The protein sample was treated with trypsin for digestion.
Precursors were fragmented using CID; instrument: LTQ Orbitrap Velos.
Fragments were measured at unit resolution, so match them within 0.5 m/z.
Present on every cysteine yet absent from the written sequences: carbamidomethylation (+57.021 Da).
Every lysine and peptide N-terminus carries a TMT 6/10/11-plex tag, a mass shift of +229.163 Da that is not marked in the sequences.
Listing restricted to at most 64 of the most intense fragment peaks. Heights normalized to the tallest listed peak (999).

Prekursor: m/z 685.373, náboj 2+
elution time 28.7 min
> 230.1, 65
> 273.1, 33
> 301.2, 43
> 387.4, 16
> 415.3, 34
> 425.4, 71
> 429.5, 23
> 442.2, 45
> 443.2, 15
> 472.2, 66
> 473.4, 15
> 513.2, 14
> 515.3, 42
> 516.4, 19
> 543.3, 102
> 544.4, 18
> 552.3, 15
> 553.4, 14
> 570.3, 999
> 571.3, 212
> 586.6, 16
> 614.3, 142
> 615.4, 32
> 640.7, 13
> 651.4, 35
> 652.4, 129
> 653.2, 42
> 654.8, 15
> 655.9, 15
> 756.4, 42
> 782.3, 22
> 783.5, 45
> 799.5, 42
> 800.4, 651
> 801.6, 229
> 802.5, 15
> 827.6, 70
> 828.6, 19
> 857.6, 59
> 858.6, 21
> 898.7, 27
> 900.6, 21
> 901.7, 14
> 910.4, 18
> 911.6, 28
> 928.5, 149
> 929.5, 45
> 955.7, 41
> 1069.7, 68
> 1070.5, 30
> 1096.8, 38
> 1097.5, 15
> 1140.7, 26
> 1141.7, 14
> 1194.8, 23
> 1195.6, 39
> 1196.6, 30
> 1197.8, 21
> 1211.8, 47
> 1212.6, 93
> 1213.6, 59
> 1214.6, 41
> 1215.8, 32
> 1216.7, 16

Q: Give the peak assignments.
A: 442.2 (y4) | 570.3 (y6) | 756.4 (y8) | 827.6 (y9) | 1069.7 (y12) | 301.2 (b1) | 415.3 (b2) | 472.2 (b3) | 543.3 (b4) | 614.3 (b5) | 800.4 (b7) | 857.6 (b8) | 928.5 (b9) | 1195.6 (b12) | 782.3 (b7-H2O) | 783.5 (b7-NH3) | 910.4 (b9-H2O) | 273.1 (a1) | 515.3 (a4) | 443.2 (y4 13C) | 473.4 (b3 13C) | 544.4 (b4 13C) | 571.3 (y6 13C) | 615.4 (b5 13C) | 801.6 (b7 13C) | 828.6 (y9 13C) | 858.6 (b8 13C) | 929.5 (b9 13C) | 1070.5 (y12 13C) | 1196.6 (b12 13C)

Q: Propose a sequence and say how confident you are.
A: {"ANGAAADGAPAVR": "99%"}

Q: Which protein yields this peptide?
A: DUF547 domain-containing protein (PECAL_4P19870, A0A8J2SQ87), residues 258 to 270.

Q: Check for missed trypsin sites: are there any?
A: Zero.

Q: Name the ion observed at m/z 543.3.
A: The ion b4 gives the peak at m/z 543.3; it corresponds to the first 4 residues (ANGA), charge 1+.

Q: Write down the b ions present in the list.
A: b1, b2, b3, b4, b5, b7, b8, b9 and b12.